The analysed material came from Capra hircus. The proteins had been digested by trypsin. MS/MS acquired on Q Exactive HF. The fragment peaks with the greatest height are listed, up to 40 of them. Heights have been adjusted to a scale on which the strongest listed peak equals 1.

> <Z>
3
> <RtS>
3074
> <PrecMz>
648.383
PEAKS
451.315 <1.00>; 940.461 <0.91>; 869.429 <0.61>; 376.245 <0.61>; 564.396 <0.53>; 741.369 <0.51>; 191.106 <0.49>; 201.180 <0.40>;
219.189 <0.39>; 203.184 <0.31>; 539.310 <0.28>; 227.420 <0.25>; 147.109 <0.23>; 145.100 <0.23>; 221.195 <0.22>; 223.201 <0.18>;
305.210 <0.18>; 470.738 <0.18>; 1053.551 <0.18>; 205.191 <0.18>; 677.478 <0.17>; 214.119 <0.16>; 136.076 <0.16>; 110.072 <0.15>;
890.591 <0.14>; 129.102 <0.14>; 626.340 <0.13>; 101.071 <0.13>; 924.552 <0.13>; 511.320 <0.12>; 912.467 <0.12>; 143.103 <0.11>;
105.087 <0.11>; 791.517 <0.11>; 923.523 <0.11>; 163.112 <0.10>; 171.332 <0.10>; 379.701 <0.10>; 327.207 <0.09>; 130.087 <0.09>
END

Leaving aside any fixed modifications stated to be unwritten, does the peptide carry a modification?
Yes, the following: an iTRAQ 8-plex tag on the N-terminus and an iTRAQ 8-plex tag on K12.

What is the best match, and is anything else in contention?
(itraq8)-AYSDQAIVNLLK(itraq8)
Confidence: 99%

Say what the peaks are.
immonium Q at 101.071 | immonium Y at 136.076 | VN internal at 214.119 | tag ion at 305.210 | b_1 at 376.245 | y_1 at 451.315 | a_2 at 511.320 | b_2 at 539.310 | y_2 at 564.396 | b_3 at 626.340 | y_3 at 677.478 | b_4 at 741.369 | y_4 at 791.517 | b_5 at 869.429 | y_5 at 890.591 | a_6 at 912.467 | b_6 at 940.461 | b_7 at 1053.551

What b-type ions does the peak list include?
b1, b2, b3, b4, b5, b6 and b7.

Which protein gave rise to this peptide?
Ribosomal protein lateral stalk subunit P0 (RPLP0, A0A8C2RLL1), residues 2610 to 2621; the same sequence is also encoded elsewhere (other genes: 1).

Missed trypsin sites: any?
No missed cleavages.

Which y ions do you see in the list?
y1, y2, y3, y4 and y5.